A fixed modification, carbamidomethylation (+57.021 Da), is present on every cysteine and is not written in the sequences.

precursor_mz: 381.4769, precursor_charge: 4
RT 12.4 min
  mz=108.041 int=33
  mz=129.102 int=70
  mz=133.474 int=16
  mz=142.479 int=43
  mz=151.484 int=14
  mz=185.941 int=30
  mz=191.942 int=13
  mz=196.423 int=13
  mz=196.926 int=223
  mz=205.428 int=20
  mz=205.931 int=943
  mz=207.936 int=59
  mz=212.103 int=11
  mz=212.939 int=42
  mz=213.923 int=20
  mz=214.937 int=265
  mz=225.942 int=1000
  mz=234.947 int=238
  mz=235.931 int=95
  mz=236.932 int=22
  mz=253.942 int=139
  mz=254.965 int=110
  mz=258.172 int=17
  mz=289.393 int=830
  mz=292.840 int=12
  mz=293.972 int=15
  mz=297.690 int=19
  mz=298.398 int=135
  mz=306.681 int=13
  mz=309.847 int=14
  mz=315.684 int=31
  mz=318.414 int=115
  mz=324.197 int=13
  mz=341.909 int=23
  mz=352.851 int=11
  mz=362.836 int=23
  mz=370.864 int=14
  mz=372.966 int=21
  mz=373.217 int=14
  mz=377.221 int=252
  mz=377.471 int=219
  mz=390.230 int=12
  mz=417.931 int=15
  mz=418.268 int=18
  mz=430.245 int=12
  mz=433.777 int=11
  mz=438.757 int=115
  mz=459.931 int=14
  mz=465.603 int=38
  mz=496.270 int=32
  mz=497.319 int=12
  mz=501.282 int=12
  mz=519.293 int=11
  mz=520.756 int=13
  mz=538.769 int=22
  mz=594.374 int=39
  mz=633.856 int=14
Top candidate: KKFKDPNAPKRPP
Match confidence: 90%
Modified residues: none; Share of listed intensity explained: 16%; Bond coverage: 7 of 12
Peak labels:
- 129.102: b2^2
- 258.172: b4-NH3^2
- 292.840: y8^3
- 297.690: y5^2
- 315.684: b5-NH3^2
- 324.197: b5^2
- 377.221: parent-NH3^4
- 377.471: parent-NH3^4 isotope
- 390.230: y7^2
- 430.245: y8-NH3^2
- 438.757: y8^2
- 465.603: y12^3
- 496.270: y9^2
- 497.319: y4
- 594.374: y5
- 633.856: y11^2

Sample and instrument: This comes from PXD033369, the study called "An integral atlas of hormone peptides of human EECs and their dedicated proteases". organism=Homo sapiens. Conditions of this sample: genotype: CPE knockout. Note that the peptides were measured with no protease digestion. What were the spectra measured on? Orbitrap Exploris 480.